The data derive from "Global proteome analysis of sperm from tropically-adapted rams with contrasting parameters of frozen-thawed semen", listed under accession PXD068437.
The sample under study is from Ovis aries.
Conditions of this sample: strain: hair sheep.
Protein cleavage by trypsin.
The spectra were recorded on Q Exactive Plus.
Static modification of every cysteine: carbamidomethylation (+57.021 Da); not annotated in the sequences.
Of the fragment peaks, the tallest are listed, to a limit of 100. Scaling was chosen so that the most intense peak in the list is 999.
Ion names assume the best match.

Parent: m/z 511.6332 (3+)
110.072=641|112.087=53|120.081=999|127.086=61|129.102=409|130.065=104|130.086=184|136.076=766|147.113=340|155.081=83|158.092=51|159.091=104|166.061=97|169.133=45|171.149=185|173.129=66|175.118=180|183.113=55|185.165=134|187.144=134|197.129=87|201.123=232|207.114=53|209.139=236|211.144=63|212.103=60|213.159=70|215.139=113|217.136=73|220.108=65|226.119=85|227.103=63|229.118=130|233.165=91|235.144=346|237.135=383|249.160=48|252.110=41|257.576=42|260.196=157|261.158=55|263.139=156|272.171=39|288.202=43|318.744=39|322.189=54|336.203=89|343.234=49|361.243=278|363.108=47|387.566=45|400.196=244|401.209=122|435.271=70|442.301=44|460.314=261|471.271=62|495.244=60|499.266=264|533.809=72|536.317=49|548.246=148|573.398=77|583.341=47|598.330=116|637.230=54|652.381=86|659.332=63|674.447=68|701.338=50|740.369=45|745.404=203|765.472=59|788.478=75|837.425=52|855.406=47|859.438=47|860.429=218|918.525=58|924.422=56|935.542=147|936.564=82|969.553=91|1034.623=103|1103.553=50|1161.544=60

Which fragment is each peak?
147.113: y1
260.196: y2
361.243: y3
460.314: y4
573.398: y5
674.447: y6
788.478: y7
935.542: y8
1034.623: y9
263.139: b2
499.266: b4
598.330: b5
745.404: b6
859.438: b7
129.102: y1-H2O
130.086: y1-NH3
343.234: y3-H2O
442.301: y4-H2O
918.525: y8-NH3
235.144: a2
471.271: a4
173.129: internal VT-CO
183.113: internal VT-H2O
185.165: internal LV-CO
187.144: internal TL-CO
197.129: internal TL-H2O
201.123: internal VT
209.139: internal VH-CO
213.159: internal LV
215.139: internal TL
237.135: internal VH
336.203: internal VHV
400.196: internal YVH
110.072: imm H
120.081: imm F
136.076: imm Y

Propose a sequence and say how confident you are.
VYVHVFNTLVTLK (99%)

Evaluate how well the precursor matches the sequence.
theoretical_mz=511.6327; error=+1.0 ppm.

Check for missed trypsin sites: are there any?
There are none.